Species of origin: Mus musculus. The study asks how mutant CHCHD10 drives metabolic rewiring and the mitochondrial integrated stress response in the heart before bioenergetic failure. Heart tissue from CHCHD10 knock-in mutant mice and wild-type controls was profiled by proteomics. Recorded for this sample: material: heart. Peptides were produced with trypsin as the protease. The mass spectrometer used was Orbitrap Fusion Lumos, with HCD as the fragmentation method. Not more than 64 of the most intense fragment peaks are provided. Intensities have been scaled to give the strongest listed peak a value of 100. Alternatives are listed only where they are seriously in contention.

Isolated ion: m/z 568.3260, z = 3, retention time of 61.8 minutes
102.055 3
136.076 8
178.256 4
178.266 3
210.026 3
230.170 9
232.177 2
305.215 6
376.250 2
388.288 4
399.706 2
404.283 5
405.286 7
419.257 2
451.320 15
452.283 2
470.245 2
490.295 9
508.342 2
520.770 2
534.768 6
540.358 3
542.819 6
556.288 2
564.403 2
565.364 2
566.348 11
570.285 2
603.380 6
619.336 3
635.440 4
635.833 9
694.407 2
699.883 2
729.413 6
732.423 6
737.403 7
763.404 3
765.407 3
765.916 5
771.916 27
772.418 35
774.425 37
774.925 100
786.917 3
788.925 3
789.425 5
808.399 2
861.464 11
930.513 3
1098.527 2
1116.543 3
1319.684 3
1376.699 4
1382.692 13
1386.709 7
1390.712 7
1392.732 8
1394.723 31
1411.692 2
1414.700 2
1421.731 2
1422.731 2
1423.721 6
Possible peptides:
1. (tmtpro)-ANLEELYDK(tmtpro) - 0.90
Modified residues: a TMTpro tag on the N-terminus and a TMTpro tag on K9
Calculated mass: 1701.9434 Da
Error: +7.5 ppm
Matched intensity: 17%
From protein: Required for meiotic nuclear division protein 1 homolog (Rmnd1, Q8CI78)
Species: Mus musculus
Observed mass: 1701.956 Da
Explained peaks:
102.055 3 imm. E
136.076 8 imm. Y
178.256 4 n/a
178.266 3 n/a
210.026 3 n/a
230.170 9 n/a
232.177 2 n/a
305.215 6 cleaved tag
376.250 2 b(1)
388.288 4 n/a
399.706 2 n/a
404.283 5 n/a
405.286 7 n/a
419.257 2 n/a
451.320 15 y(1)
452.283 2 n/a
470.245 2 n/a
490.295 9 b(2)
508.342 2 n/a
520.770 2 n/a
534.768 6 n/a
540.358 3 n/a
542.819 6 n/a
556.288 2 n/a
564.403 2 n/a
565.364 2 n/a
566.348 11 y(2)
570.285 2 n/a
603.380 6 b(3)
619.336 3 n/a
635.440 4 n/a
635.833 9 n/a
694.407 2 n/a
699.883 2 n/a
729.413 6 y(3)
732.423 6 b(4)
737.403 7 n/a
763.404 3 n/a
765.407 3 n/a
765.916 5 n/a
771.916 27 n/a
772.418 35 n/a
774.425 37 n/a
774.925 100 n/a
786.917 3 n/a
788.925 3 n/a
789.425 5 n/a
808.399 2 n/a
861.464 11 b(5)
930.513 3 n/a
1098.527 2 n/a
1116.543 3 n/a
1319.684 3 n/a
1376.699 4 n/a
1382.692 13 n/a
1386.709 7 n/a
1390.712 7 n/a
1392.732 8 n/a
1394.723 31 n/a
1411.692 2 n/a
1414.700 2 n/a
1421.731 2 n/a
1422.731 2 n/a
1423.721 6 n/a